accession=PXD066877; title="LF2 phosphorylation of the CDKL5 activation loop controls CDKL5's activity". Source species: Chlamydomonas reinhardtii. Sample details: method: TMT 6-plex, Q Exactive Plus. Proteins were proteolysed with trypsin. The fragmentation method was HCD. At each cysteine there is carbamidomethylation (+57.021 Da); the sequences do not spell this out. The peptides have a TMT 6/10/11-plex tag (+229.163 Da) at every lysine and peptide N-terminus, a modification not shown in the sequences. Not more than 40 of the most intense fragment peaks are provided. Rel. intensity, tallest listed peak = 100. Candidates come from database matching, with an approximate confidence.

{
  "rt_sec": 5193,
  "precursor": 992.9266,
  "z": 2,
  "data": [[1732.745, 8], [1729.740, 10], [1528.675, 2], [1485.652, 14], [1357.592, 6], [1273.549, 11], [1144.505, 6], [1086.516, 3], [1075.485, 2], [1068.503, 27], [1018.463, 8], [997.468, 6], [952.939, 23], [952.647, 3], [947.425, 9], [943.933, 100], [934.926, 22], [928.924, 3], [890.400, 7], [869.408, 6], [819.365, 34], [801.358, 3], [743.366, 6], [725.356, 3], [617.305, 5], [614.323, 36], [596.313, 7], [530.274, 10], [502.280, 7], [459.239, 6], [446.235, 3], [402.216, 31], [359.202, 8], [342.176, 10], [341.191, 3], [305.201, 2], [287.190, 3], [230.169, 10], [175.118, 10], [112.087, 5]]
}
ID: GDGASSDAGAGS[Phospho]EPASPSR
Reliability: 0.99
Next best: n/a
Molecular formula: C72[13C]4H123N23[15N]O36P
Mass error: +0.6 ppm
Species: Chlamydomonas reinhardtii
Residues whose order the peaks leave open: S6-D7, P14-A15, P17-S18
Annotation: 112.087 Imm-R-NH3 | 175.118 y1+ | 230.169 cleaved tag | 287.190 b1+ | 341.191 y3-H2O+ | 342.176 y3-NH3+ | 359.202 y3+ | 402.216 b2+ | 446.235 y4+ | 459.239 b3+ | 502.280 a4+ | 530.274 b4+ | 596.313 y6-H2O+ | 614.323 y6+ | 617.305 b5+ | 725.356 y7-H2O+ | 743.366 y7+ | 801.358 b7-H2O+ | 819.365 b7+ | 869.408 y9-H3PO4+ | 890.400 b8+ | 943.933 p-H3PO4++ | 947.425 b9+ | 997.468 y11-H3PO4+ | 1018.463 b10+ | 1068.503 y12-H3PO4+ | 1075.485 b11+ | 1144.505 b12-H3PO4+ | 1273.549 b13-H3PO4+ | 1357.592 y15-H3PO4+ | 1485.652 y17-H3PO4+ | 1528.675 b16-H3PO4+